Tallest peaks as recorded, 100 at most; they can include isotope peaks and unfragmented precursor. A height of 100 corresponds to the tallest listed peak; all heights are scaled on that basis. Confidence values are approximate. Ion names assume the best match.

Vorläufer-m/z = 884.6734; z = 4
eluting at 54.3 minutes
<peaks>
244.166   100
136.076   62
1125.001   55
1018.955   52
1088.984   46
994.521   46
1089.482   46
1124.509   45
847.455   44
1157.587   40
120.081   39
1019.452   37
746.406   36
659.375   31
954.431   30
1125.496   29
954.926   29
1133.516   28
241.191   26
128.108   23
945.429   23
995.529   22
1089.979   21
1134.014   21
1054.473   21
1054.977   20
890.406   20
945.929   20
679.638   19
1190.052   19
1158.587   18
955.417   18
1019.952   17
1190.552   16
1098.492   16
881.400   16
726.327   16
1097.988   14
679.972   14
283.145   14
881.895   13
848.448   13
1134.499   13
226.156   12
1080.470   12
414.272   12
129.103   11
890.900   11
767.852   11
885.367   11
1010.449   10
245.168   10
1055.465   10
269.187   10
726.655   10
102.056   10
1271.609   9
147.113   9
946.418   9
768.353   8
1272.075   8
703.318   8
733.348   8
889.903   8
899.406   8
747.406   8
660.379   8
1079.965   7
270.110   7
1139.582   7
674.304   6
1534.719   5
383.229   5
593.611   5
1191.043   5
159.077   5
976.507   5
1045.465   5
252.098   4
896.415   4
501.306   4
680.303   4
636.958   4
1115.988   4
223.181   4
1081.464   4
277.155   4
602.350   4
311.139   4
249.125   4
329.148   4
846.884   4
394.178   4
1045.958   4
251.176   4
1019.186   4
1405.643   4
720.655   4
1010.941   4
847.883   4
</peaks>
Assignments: 147.113 is y1, 244.166 is y2, 414.272 is y4, 501.306 is y5, 602.350 is y6, 659.375 is y7, 746.406 is y8, 847.455 is y9, 994.521 is y10, 1157.587 is y11, 269.187 is b2, 383.229 is b3, 1405.643 is b12, 767.852 is b13(2+), 846.884 is b15(2+), 890.406 is b16(2+), 954.431 is b17(2+), 1018.955 is b18(2+), 679.638 is b18(3+), 1054.473 is b19(2+), 1097.988 is b20(2+), 1133.516 is b21(2+), 1190.052 is b22(2+), 129.103 is y1-H2O, 226.156 is y2-H2O, 976.507 is y10-H2O, 1139.582 is y11-H2O, 251.176 is b2-H2O, 881.400 is b16-H2O(2+), 945.429 is b17-H2O(2+), 1010.449 is b18-NH3(2+), 1045.465 is b19-H2O(2+), 1088.984 is b20-H2O(2+), 1124.509 is b21-H2O(2+), 128.108 is a1, 241.191 is a2, 159.077 is AS internal, 249.125 is FT internal, 277.155 is IY internal, 283.145 is YF-CO internal, 311.139 is YF internal, 329.148 is QEA internal, 102.056 is Imm-E, 120.081 is Imm-F, 136.076 is Imm-Y, 245.168 is y2+i, 660.379 is y7+i, 679.972 is b18(3+)+i, 680.303 is b18(3+)+2i, 747.406 is y8+i, 768.353 is b13(2+)+i, 881.895 is b16-H2O(2+)+i, 890.900 is b16(2+)+i, 945.929 is b17-H2O(2+)+i, 954.926 is b17(2+)+i, 995.529 is y10+i, 1019.452 is b18(2+)+i, 1019.952 is b18(2+)+2i, 1045.958 is b19-H2O(2+)+i, 1054.977 is b19(2+)+i, 1089.482 is b20-H2O(2+)+i, 1089.979 is b20-H2O(2+)+2i, 1098.492 is b20(2+)+i, 1125.001 is b21-H2O(2+)+i, 1125.496 is b21-H2O(2+)+2i, 1134.014 is b21(2+)+i, 1158.587 is y11+i, 1190.552 is b22(2+)+i
Best match: (+42.01)-LLNEASTTHHC(+57.02)VETGSQEASAIYFTSGTSGLPK (unlikely)

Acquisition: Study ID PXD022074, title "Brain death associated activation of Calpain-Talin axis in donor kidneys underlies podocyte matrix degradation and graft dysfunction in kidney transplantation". The biological source of the sample is Homo sapiens. Experimental condition: run type: fraction series; material: kidney cortex biopsy, pooled; fraction: gel slice 12. Digestion enzyme: trypsin. The mass spectrometer used for acquisition was Q Exactive HF.